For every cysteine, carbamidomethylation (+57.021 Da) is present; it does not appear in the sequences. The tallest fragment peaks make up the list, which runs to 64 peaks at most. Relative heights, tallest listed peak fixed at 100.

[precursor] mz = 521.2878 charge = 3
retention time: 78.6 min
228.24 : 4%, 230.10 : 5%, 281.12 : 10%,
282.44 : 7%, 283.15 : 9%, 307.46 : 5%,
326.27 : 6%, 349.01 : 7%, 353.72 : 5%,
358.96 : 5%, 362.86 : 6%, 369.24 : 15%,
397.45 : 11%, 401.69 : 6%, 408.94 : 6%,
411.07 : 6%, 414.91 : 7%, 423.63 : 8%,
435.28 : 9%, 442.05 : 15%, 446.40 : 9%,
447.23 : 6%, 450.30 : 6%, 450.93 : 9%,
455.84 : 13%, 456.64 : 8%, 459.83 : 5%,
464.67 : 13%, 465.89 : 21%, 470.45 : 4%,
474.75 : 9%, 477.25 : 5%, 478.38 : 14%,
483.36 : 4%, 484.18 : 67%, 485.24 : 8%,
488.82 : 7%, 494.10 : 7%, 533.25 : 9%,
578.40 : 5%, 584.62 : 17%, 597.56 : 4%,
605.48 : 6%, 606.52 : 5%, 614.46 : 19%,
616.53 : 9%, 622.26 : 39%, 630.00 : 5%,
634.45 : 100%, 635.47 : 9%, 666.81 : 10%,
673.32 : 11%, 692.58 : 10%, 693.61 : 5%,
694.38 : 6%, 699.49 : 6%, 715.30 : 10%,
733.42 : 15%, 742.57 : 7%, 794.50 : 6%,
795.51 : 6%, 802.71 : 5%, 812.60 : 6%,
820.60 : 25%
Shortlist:
  TKEGVVQSVTSVAEK: 99%
Chemical formula: C66H116N18O25
Calculated monoisotopic mass: 1560.8359 Da
Precursor neutral mass: 1560.842 Da
Residues the ladder does not order: T1-K2, E3-V6, V12-K15
Ion assignments: b2+ 230.10, y4+ 446.40, b9-H2O++ 455.84, y9++ 474.75, y5+ 533.25, b6+ 614.46, y6+ 634.45, y6+ isotope 635.47, y13++ 666.81, y7+ 733.42, b7+ 742.57, y8+ 820.60

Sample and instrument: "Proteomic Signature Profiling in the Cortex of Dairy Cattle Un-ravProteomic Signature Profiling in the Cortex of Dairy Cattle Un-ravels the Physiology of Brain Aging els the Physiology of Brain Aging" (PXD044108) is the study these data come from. Species sampled: Bos taurus. Sample conditions: material: brain cortex; health: healthy; treatment: aged (16-24 years). Cleaved with trypsin. The instrument was LTQ Orbitrap, and the fragmentation method was CID. Low-resolution MS/MS; allow 0.5 m/z on fragment masses.